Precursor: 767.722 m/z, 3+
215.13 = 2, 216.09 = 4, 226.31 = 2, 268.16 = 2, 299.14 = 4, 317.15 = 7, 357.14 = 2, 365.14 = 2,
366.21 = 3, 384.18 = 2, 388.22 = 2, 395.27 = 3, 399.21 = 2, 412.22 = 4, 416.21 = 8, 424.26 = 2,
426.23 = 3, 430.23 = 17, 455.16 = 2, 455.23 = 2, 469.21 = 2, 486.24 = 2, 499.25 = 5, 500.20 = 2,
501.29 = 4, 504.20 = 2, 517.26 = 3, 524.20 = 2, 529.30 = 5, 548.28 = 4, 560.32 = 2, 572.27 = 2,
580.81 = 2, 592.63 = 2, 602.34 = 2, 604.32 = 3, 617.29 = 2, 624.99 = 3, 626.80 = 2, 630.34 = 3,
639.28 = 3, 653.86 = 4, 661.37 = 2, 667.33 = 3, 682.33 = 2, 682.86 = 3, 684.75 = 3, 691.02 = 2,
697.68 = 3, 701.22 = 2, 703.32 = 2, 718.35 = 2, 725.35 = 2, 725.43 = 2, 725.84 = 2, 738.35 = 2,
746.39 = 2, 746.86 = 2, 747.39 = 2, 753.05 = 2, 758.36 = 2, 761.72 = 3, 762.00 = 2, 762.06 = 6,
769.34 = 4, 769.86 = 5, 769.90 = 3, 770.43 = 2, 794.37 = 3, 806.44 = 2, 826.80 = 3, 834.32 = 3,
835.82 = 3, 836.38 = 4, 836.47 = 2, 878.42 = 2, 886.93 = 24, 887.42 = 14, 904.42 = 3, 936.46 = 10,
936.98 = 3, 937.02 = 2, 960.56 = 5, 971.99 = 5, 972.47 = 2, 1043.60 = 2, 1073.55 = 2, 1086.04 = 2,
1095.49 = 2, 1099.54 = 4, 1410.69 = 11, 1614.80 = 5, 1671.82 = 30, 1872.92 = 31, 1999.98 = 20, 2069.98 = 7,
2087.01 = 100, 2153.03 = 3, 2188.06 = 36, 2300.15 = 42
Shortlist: {"ITSGAVTGGFSEQKLESDRYR": "99%"}
Modifications: none
Elemental formula: C98H157N29O35
Calculated monoisotopic mass: 2300.1397 Da
Backbone bonds with an ion: 9 of 20
Precursor neutral mass: 2300.144 Da
Residues whose order the peaks leave open: G9-F10, S11-R21
Peaks accounted for: internal-TSGA at 317.15, b5-18 at 412.22, b5 at 430.23, b6 at 529.30, b7 at 630.34, y18^3 at 667.33, precursor-18^3 at 761.72, precursor-18^3 iso1 at 762.06, y15-17^2 at 878.42, y15^2 at 886.93, y16^2 at 936.46, y17^2 at 971.99, y11 at 1410.69, y13 at 1614.80, y14 at 1671.82, y18 at 1999.98, y19-17 at 2069.98, y19 at 2087.01, y20 at 2188.06

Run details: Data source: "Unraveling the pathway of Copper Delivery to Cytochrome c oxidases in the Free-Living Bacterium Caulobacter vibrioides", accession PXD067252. Derived from Caulobacter vibrioides NA1000. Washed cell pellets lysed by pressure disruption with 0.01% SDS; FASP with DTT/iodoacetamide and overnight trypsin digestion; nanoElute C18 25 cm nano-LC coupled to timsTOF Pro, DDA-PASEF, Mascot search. The digestion used trypsin. Acquired on timsTOF Pro.